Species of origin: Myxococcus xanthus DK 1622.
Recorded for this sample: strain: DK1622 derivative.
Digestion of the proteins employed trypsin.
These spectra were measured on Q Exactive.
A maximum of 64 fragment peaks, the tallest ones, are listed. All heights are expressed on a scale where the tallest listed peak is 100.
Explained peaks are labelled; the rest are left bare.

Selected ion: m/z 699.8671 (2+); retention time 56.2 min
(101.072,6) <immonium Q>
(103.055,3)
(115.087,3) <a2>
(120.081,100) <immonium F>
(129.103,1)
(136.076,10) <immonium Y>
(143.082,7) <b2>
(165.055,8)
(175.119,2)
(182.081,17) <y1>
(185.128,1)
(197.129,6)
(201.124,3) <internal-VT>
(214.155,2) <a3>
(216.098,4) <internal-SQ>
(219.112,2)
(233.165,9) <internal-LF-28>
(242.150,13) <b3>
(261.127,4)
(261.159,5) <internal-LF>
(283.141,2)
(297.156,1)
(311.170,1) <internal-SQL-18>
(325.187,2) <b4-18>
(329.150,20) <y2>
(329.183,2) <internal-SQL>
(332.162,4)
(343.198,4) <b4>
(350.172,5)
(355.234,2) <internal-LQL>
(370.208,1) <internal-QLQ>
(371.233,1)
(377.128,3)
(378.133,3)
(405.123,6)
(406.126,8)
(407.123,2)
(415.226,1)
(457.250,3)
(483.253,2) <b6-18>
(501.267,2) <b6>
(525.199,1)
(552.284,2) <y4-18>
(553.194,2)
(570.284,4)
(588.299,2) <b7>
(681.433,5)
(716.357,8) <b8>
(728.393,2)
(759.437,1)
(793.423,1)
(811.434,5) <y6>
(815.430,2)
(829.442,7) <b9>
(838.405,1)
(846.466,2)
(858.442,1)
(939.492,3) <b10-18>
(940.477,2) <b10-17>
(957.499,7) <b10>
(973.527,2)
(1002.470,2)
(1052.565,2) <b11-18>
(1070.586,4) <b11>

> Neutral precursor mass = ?
Applying (m/z − 1.00728) × 2 yields 1397.720 Da.

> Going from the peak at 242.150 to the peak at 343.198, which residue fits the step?
The gap is 101.048, which matches threonine (T), residue mass 101.048.

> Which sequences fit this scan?
  AAVTGTSQLQLFY: 99%

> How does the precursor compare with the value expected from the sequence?
We calculate m/z 699.8668, so the error is +0.4 ppm.

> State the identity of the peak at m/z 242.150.
At m/z 242.150: b3, corresponding to the first 3 residues (AAV), charge 1+.